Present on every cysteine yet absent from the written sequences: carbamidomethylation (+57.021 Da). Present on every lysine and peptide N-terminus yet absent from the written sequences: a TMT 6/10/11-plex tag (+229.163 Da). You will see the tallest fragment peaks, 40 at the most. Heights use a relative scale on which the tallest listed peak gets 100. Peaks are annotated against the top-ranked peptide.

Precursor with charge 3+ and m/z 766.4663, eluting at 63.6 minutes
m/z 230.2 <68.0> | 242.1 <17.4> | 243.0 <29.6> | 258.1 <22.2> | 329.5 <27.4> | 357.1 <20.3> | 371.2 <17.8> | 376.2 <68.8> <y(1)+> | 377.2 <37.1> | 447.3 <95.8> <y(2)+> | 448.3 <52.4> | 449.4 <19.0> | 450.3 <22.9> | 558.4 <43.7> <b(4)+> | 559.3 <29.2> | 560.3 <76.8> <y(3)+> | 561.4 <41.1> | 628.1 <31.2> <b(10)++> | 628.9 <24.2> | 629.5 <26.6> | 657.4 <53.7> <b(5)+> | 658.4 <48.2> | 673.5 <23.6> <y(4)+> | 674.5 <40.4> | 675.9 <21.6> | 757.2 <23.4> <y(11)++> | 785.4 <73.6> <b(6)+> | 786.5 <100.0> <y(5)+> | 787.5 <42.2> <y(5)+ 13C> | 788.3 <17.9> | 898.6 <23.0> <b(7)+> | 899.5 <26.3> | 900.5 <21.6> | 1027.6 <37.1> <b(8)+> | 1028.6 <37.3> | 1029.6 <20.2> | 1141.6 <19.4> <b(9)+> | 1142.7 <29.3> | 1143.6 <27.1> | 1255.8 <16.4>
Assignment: LGTGVQLENLQELLLAK, confident, 99%
Formula: C98[13C]8H183N23[15N]2O30; Monoisotopic mass: 2296.3772 Da; Explained intensity: 48%; Bonds covered: 12 of 16; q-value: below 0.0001; Protein match: Toll-like receptor 3 (Tlr3, Q99MB1); Taxon: Mus musculus; Measured neutral mass: 2296.377 Da

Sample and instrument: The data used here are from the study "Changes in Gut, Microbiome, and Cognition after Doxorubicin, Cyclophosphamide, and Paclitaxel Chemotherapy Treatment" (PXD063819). Sample: Mus musculus. Proteolysis: trypsin. What were the spectra measured on? Orbitrap Eclipse. The fragment scans are low resolution (about ±0.5 m/z).